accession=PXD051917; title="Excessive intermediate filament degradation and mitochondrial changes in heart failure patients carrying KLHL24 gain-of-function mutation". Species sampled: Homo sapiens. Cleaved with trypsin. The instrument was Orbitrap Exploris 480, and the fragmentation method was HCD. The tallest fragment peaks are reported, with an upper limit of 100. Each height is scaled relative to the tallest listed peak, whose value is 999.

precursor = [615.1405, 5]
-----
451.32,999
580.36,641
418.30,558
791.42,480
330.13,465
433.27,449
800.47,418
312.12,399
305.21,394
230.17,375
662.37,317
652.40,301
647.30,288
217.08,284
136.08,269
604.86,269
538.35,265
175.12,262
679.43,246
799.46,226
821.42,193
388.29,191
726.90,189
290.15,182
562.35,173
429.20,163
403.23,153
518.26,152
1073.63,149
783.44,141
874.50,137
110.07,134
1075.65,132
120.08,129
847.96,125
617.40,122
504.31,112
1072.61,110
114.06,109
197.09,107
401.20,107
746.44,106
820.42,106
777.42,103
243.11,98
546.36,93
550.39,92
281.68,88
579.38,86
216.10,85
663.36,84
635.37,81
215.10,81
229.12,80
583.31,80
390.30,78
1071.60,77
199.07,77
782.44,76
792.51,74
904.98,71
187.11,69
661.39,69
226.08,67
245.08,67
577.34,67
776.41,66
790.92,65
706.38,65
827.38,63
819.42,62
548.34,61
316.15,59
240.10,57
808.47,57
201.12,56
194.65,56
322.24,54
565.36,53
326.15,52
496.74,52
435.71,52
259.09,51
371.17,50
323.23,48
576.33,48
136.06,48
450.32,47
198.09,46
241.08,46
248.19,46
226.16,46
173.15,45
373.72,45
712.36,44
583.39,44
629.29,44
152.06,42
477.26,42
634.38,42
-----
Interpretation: (+304.21)-QLDDK(+304.21)DEEINQQSQLVEK(+304.21) (prob. 0.99)
Theoretical neutral mass: 3070.6604 Da
Error: +1.9 ppm
Explained intensity: 34%
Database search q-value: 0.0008
Species: Homo sapiens
Observed mass: 3070.666 Da
Residues whose order the peaks leave open: S13-Q14
Annotated peaks: 451.32 [y1], 580.36 [y2], 791.42 [b8^2], 433.27 [b1], 305.21 [cleaved tag], 662.37 [b6^2], 604.86 [b5^2], 679.43 [y3], 726.90 [b7^2], 562.35 [y2-H2O], 847.96 [b9^2], 504.31 [y6^2], 546.36 [b2], 281.68 [y2-H2O^2], 663.36 [DDK(+304.21) internal], 792.51 [y4], 904.98 [b10^2], 661.39 [b3], 776.41 [b4], 371.17 [NQQ internal], 226.16 [y1^2]